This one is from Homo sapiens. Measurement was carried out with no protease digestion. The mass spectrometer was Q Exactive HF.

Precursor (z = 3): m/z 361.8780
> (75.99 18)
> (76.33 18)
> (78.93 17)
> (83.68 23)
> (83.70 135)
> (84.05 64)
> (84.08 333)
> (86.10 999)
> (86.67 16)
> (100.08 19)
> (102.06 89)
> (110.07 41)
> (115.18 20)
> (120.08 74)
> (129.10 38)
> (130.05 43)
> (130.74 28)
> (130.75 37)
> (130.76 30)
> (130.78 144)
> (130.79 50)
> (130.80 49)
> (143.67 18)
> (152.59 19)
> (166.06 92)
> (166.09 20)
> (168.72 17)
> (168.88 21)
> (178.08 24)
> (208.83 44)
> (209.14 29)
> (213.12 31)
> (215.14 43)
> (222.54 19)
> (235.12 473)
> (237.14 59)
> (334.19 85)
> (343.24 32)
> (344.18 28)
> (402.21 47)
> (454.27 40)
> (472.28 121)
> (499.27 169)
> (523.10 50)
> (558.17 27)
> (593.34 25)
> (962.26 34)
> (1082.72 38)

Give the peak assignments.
{"166.09": "y1", "402.21": "y3", "499.27": "y4", "343.24": "b3", "472.28": "b4", "213.12": "b2-NH3", "454.27": "b4-H2O", "209.14": "internal-HV-CO", "215.14": "internal-TL", "235.12": "internal-PH", "237.14": "internal-HV", "334.19": "internal-PHV", "344.18": "internal-TLE", "84.05": "imm E-H2O", "84.08": "imm K-NH3", "86.10": "imm L/I", "102.06": "imm E", "110.07": "imm H", "120.08": "imm F"}

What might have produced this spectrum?
- KTLELPHVF, 0.99

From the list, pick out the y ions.
y1, y3 and y4.

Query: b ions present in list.
b3 and b4.

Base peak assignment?
m/z 86.10: imm L/I, the immonium ion of leucine or isoleucine.

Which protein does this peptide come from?
Origin recognition complex subunit 5 (ORC5, O43913), residues 52 to 60.